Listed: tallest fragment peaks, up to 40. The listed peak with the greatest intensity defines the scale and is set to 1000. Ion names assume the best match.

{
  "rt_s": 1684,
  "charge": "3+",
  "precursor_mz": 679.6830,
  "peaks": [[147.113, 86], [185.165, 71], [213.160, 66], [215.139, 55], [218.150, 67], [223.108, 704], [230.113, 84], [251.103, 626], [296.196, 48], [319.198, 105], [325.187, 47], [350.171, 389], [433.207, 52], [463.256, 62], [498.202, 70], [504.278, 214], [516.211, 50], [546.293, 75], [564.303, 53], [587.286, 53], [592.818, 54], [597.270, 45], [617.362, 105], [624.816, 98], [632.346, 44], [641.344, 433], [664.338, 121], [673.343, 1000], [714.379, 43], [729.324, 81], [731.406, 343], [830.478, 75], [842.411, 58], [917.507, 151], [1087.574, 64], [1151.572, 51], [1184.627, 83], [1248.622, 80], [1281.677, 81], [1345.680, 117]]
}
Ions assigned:
147.113  y1
218.150  y2
319.198  y3
504.278  y5
617.362  y6
731.406  y7
830.478  y8
917.507  y9
1151.572  y11
1248.622  y12
624.816  y12²⁺
1345.680  y13
673.343  y13²⁺
251.103  b2
350.171  b3
463.256  b4
564.303  b5
714.379  y7-NH3
1087.574  y11-CH4SO
1184.627  y12-CH4SO
592.818  y12-CH4SO²⁺
1281.677  y13-CH4SO
641.344  y13-CH4SO²⁺
664.338  y13-H2O²⁺
546.293  b5-H2O
223.108  a2
185.165  int(VL-CO)
213.160  int(VL)
215.139  int(LT)
230.113  int(TQ)
516.211  int(PPSM[+15.9949]S)
Matches:
- SYVLTQPPSM[+15.9949]SVNLGQTAK (0.95)
Modified residues: oxidation on M10
Molecular formula: C88H145N23O30S
Monoisotopic mass: 2036.0248 Da
Mass error: +1.1 ppm
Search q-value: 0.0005

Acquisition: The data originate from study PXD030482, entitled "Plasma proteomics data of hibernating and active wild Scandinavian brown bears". Organism(s): Ursus arctos arctos. The sample: material: blood plasma (EDTA); extract: 50K MWCO filter permeate. The proteins underwent trypsin digestion. Acquisition: HCD on Q Exactive HF.